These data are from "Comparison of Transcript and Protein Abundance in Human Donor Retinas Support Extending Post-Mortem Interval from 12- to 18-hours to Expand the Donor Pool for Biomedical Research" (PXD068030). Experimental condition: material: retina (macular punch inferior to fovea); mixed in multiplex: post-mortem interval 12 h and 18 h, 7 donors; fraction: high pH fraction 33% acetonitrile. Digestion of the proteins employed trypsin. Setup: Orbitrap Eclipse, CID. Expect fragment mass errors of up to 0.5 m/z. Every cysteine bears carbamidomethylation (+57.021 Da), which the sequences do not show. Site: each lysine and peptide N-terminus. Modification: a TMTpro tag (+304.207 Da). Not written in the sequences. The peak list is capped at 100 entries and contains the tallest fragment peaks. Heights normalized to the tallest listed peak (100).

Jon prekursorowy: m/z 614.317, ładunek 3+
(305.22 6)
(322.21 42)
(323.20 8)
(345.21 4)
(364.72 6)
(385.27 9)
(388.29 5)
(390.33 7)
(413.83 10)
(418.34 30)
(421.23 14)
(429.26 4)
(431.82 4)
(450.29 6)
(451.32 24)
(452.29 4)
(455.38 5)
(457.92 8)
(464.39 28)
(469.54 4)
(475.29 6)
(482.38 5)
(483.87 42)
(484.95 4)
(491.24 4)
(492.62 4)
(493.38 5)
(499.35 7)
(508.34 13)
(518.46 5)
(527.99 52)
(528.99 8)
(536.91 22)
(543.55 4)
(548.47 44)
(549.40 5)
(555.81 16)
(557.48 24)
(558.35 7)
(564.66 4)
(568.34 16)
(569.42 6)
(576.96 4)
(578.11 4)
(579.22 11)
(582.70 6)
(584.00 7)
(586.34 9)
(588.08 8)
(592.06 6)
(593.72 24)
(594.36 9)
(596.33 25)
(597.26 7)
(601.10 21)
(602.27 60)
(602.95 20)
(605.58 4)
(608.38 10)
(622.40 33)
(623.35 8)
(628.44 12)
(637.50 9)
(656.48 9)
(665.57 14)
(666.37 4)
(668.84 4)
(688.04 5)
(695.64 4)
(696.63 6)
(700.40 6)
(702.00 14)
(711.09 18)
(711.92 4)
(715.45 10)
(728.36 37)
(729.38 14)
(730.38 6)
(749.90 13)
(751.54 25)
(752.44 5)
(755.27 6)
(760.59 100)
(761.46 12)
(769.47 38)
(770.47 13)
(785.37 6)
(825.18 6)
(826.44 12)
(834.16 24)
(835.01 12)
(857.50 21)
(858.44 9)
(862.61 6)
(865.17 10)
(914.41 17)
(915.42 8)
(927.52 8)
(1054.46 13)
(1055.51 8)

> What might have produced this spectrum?
LGFFGTGECFVFR
Certainty: 99%

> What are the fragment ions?
b11++ at 760.59, b8-H2O++ at 548.47, y2 at 322.21, b7-H2O++ at 483.87, b4 at 769.47, y5 at 728.36, b3 at 622.40, b1 at 418.34, b6++ at 464.39, b11-H2O++ or b4-H2O at 751.54, b12++ at 834.16, b8++ at 557.48, y9++ at 536.91, y6 at 857.50, b10++ at 711.09, y7 at 914.41, y4 at 568.34, y3 at 421.23, b10-H2O++ at 702.00, y5 13C at 729.38, b4 13C at 770.47, y8++ at 508.34, b9-H2O++ at 628.44, b5 at 826.44, p-H2O+++ at 608.38, y6 13C at 858.44, a3 at 594.36, b9++ at 637.50, b3 13C at 623.35, y7++ at 457.92, y7 13C at 915.42, b6 at 927.52, a1 at 390.33, b2 at 475.29, y4 13C at 569.42, y6++ at 429.26

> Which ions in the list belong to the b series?
b1, b2, b3, b4, b5, b6, b8, b9, b10, b11 and b12.

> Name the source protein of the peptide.
TBC1 domain family member 24 (TBC1D24, Q9ULP9), residues 422 to 434.

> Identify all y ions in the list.
y2, y3, y4, y5, y6, y7, y8 and y9.

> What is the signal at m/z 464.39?
The ion b6++ gives the peak at m/z 464.39; it corresponds to the first 6 residues (LGFFGT), charge 2+.